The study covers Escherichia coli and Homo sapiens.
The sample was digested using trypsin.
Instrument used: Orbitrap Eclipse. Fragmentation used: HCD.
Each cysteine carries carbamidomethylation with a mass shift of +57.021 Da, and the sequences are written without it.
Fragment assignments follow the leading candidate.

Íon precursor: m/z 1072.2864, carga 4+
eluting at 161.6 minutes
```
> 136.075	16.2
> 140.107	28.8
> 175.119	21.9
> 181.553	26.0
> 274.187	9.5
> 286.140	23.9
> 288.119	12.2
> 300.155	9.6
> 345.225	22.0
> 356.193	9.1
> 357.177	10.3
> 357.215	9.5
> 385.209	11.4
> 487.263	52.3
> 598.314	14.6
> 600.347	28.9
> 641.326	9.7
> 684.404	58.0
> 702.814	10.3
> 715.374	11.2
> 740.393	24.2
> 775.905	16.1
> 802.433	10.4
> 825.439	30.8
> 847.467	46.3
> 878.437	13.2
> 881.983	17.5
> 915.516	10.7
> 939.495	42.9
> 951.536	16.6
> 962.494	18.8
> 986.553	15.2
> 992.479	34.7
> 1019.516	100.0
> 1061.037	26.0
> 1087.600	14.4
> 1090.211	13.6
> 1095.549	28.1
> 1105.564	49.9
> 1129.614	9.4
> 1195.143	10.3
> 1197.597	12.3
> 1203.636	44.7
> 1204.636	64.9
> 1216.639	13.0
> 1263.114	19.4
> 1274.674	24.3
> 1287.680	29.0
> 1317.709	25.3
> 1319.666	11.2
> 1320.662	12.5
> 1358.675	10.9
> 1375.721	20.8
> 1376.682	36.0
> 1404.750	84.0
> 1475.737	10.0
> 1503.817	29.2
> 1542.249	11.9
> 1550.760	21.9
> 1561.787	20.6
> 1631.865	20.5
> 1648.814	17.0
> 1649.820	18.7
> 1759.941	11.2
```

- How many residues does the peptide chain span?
  40 residues.

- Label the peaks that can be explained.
  175.119 y1+
274.187 y2+
345.225 y3+
684.404 y6+
847.467 y7+
962.494 y8+
1019.516 y9+
1203.636 y10+
1274.674 y11+
1375.721 y12+
1561.787 y14+
1648.814 y15+
598.314 b11++
740.393 b14++
775.905 b15++
825.439 b16++
881.983 b17++
939.495 b18++
1061.037 b21++
1197.597 b23++
1263.114 b24++
1319.666 b25++
1542.249 b30++
1631.865 b16-H2O+
286.140 int(DVA)
288.119 int(GET)
300.155 int(EAV)
356.193 int(VANA)
357.177 int(K[Propionyl]GD)
357.215 int(TAK[Propionyl])
385.209 int(VLDG)
136.075 imm Y
1204.636 y10+ iso1
1649.820 y15+ iso1

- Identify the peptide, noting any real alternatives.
  1. KPRPTRAEGSDVANAVLDGADCIMLSGETAK[Propionyl]GDYPLEAVR, probability 90%

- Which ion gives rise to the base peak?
  m/z 1019.516, ion y9+, the last 9 residues (GDYPLEAVR), charge 1+.

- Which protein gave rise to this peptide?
  Pyruvate kinase PKM (PKM, P14618, Homo sapiens), residues 337 to 376.

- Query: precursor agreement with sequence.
  The m/z calculates to 1072.2850, so the error is +1.3 ppm.